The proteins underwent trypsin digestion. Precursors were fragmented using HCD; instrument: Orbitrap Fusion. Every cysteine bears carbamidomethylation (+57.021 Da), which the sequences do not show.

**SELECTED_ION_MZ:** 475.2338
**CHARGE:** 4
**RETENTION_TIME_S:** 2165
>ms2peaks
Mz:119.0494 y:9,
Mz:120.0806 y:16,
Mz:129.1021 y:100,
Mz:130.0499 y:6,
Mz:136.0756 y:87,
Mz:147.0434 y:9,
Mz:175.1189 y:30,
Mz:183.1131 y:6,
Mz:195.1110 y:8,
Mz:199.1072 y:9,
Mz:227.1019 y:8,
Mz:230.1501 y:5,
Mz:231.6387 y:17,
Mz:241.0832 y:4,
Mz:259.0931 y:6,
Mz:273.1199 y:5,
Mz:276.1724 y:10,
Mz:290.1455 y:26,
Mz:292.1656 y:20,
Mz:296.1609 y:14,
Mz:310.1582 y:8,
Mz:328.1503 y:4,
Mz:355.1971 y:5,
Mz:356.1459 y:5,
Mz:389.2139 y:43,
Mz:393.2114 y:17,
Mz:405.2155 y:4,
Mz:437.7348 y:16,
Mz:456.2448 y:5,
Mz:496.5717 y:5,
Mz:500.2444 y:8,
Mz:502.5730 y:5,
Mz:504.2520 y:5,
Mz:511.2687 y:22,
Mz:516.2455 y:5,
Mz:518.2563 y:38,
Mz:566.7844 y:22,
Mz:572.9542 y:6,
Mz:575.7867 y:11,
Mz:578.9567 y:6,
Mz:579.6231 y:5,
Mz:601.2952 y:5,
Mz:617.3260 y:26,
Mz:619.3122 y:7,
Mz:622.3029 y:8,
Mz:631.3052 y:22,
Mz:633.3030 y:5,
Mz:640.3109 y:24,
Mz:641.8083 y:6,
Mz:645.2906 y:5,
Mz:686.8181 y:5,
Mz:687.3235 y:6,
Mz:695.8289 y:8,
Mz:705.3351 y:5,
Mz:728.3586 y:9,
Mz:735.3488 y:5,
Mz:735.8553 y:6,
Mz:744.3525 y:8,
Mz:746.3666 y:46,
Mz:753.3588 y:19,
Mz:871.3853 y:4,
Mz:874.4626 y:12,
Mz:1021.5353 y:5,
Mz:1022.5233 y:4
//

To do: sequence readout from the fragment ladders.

The precursor, m/z 475.2338 with charge state 4+, has neutral mass 1896.906 Da.

y ions: C-terminus first, starting mass water plus a proton (19.018):
y1 175.1189: +156.1011 = R
y2 290.1455: +115.0266 = D
y3 389.2139: +99.0684 = V
y4 518.2563: +129.0424 = E
y5 617.3260: +99.0697 = V
y6 746.3666: +129.0406 = E
y7 874.4626: +128.0960 = K
y8 1021.5353: +147.0727 = F
Difference between MH+ and the last y ion: 876.38 = residues left unassigned

b series read N-terminus first; origin at a proton (1.007):
b2 292.1656: +291.1583 = a gap consistent with K + Y
b3 393.2114: +101.0458 = T
b5 619.3122: +226.1008 = a gap consistent with E + P

From b 619.3122, y 1021.5353 and the neutral mass: 258.07 = tentatively E + E

These singly charged ions give only part of the sequence: [291.1583]T[226.1008][258.07]FKEVEVDR.

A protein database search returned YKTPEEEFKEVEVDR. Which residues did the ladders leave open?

- YK: calculated 291.158, observed 291.1583
- PE: calculated 226.095, observed 226.1008
- EE: calculated 258.085, observed 258.07
Whole peptide: calculated 1896.911 Da, measured 1896.906.

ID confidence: confident, 99%
Peak assignments:
immonium Y	136.0756
y6	746.3666
y3	389.2139
y4	518.2563
y1	175.1189
y5	617.3260
y2	290.1455
y10++	640.3109
y10-H2O++	631.3052
y8++	511.2687
y9-H2O++	566.7844
b2	292.1656
y12++	753.3588
b3	393.2114
y7++	437.7348
immonium F	120.0806
y7	874.4626
y9++	575.7867
int(FK)	276.1724
y6-H2O	728.3586
int(TP)	199.1072
y12-H2O++	744.3525
y4-H2O	500.2444
b5++	310.1582
y3++	195.1110
y11-H2O++	695.8289
int(PE)	227.1019
b5	619.3122
y14+++	578.9567
int(EE)	259.0931
y8	1021.5353
int(KTPE)	456.2448
int(KT)	230.1501
y12+++	502.5730
int(PEE)	356.1459
y2-NH3	273.1199
b5-H2O	601.2952
int(EE-H2O)	241.0832
int(EFK)	405.2155
int(TPE)	328.1503